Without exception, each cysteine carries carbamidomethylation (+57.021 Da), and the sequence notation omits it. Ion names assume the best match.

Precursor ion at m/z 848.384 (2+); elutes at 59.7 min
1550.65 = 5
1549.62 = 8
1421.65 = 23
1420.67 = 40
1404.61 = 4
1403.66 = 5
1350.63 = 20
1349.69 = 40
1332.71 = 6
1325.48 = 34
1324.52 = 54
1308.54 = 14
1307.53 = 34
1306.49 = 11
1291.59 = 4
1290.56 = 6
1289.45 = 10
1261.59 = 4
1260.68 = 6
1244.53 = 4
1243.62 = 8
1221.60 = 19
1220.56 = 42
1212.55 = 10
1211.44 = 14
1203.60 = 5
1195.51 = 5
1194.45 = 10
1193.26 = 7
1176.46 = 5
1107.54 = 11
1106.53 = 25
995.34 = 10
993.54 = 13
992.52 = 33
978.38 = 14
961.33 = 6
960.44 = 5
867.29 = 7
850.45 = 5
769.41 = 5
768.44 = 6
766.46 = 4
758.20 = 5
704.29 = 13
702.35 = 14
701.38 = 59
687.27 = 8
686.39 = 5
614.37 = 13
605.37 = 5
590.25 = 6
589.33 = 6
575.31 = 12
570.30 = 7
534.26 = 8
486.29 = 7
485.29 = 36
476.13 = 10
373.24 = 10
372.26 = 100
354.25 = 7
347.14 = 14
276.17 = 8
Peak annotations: y3 372.26 | y6 701.38 | b11 1324.52 | y10 1220.56 | y11 1349.69 | y12 1420.67 | y4 485.29 | b11-NH3 1307.53 | b11 iso1 1325.48 | y8 992.52 | y9 1106.53 | b12 1421.65 | y11 iso1 1350.63 | y10 iso1 1221.60 | b11-NH3 iso1 1308.54 | b10 1211.44 | b8-NH3 978.38 | y6 iso1 702.35 | b3 347.14 | y8 iso1 993.54 | y5 614.37 | b6 704.29 | y9 iso1 1107.54 | b11-H2O 1306.49 | b8 995.34 | b10 iso1 1212.55 | y3 iso1 373.24 | b4 476.13 | b10-NH3 1194.45 | b2 276.17 | b6-NH3 687.27 | b13 1549.62 | y4 iso1 486.29 | b7 867.29 | y3-H2O 354.25 | y11-NH3 1332.71 | b5 590.25 | y10-NH3 1203.60 | b7-NH3 850.45 | b13 iso1 1550.65 | b10-NH3 iso1 1195.51 | b6-H2O 686.39
Possible identities: {"M(ox)QAENNYQSELPQK": 0.70, "M(ox)QAENNYQSEIPQK": 0.25}
Leucine and isoleucine cannot be told apart here.
Precursor neutral mass: 1694.753 Da

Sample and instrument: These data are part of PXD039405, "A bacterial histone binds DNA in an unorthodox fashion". Recorded for this sample: organism: Bdellovibrio bacteriovorus; material: cells; extract: sucrose gradient top fraction (soluble cytosolic proteins); method: LTQ Orbitrap Velos, CID, 120 min stepped gradient. Enzyme used for proteolysis: trypsin. Fragmentation by CID. Fragment masses are of low resolution, good to about 0.5 m/z.